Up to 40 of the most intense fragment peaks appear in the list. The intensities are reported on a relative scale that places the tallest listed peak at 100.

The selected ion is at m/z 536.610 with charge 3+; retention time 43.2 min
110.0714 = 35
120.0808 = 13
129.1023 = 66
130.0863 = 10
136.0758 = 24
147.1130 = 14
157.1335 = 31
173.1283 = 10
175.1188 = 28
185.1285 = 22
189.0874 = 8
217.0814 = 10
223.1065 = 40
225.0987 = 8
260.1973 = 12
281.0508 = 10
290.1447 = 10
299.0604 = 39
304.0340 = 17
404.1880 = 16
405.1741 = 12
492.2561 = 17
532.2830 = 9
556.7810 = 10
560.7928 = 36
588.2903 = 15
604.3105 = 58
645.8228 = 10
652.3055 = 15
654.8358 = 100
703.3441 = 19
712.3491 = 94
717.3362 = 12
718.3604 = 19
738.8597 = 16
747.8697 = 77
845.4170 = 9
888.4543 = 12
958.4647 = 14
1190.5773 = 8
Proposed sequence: IADTSGGTGISRPYGR (confidence 99%)
Modified residues: none
Formula: C67H110N22O24
Theoretical neutral mass: 1606.8063 Da
Bond coverage: 8 of 15
Species: Helicobacter cinaedi
Measured neutral mass: 1606.808 Da
Annotated peaks:
* 136.0758 = immonium Y
* 157.1335 = a2
* 175.1188 = y1
* 185.1285 = b2
* 189.0874 = internal-TS
* 217.0814 = internal-DT
* 492.2561 = y4
* 532.2830 = y10^2
* 560.7928 = y11^2
* 604.3105 = y12^2
* 654.8358 = y13^2
* 703.3441 = y14-H2O^2
* 712.3491 = y14^2
* 718.3604 = y6-NH3
* 738.8597 = y15-H2O^2
* 747.8697 = y15^2
* 1190.5773 = y12-NH3

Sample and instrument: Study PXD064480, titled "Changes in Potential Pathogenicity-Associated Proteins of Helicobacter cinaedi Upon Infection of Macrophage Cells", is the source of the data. The sample was taken from Helicobacter cinaedi CCUG 18818 = ATCC BAA-847. Conditions of this sample: strain: ATCC BAA-847. Protease used: trypsin. Spectra were acquired on Q Exactive HF.